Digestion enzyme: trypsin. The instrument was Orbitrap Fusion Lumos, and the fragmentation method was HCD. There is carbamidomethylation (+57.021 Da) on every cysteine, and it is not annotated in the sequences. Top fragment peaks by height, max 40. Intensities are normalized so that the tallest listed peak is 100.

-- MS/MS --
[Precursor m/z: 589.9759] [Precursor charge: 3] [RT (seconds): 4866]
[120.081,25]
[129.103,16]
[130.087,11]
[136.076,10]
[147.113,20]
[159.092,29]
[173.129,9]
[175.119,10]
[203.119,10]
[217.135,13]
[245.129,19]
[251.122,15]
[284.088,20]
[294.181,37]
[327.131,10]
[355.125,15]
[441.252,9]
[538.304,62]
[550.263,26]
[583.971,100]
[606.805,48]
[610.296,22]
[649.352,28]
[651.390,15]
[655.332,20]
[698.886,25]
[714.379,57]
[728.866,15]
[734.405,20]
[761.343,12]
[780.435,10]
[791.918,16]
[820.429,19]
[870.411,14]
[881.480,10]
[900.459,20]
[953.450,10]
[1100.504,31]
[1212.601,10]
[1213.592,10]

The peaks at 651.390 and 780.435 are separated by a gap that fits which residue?
The difference is 129.045, which corresponds to glutamate (E), residue mass 129.043.

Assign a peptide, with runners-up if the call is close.
QGDAVRPYTELPFFK
Confidence: near certain, 99%
Other contenders: none found

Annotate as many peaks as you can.
y1 = 147.113, y2 = 294.181, y3 = 441.252, y4 = 538.304, y5 = 651.390, y6 = 780.435, y7 = 881.480, y10^2 = 649.352, y11^2 = 698.886, y12^2 = 734.405, y13^2 = 791.918, y14^2 = 820.429, y1-H2O = 129.103, y1-NH3 = 130.087, b3-NH3 = 284.088, b4-NH3 = 355.125, b6-NH3 = 610.296, b8-NH3 = 870.411, b10-NH3 = 1100.504, b10-H2O^2 = 550.263, b11-H2O = 1212.601, b11-NH3 = 1213.592, b11-H2O^2 = 606.805, b12-H2O^2 = 655.332, b13-H2O^2 = 728.866, p-H2O^3 = 583.971, internal PF-CO = 217.135, internal PF = 245.129, imm(F) = 120.081, imm(Y) = 136.076

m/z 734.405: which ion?
The peak at m/z 734.405 comes from y12^2, that is, the last 12 residues (AVRPYTELPFFK), charge 2+.